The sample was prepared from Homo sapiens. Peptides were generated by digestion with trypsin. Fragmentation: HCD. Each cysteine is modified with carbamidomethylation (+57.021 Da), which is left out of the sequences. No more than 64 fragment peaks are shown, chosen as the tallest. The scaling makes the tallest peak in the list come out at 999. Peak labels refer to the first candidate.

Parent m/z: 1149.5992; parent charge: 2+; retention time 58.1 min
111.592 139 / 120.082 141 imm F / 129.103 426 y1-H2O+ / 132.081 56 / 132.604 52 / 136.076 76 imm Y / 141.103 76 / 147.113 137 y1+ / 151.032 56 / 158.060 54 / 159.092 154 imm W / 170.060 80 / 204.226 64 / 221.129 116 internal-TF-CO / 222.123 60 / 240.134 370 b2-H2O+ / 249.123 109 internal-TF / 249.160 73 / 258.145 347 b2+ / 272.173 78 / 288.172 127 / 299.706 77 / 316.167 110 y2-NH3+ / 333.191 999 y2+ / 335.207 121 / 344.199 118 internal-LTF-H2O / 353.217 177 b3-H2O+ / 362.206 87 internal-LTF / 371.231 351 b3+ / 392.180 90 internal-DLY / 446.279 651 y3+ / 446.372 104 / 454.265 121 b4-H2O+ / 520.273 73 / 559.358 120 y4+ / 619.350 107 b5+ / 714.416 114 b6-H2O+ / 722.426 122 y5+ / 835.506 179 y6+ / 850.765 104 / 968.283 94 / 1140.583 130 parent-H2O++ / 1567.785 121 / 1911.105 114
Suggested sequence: EKLTFLEEDDKDLYILWK
Match probability: 99%
Elemental formula: C108H164N22O33; Theoretical neutral mass: 2297.1831 Da; Protein match: Dipeptidyl peptidase 3 (DPP3, Q9NY33)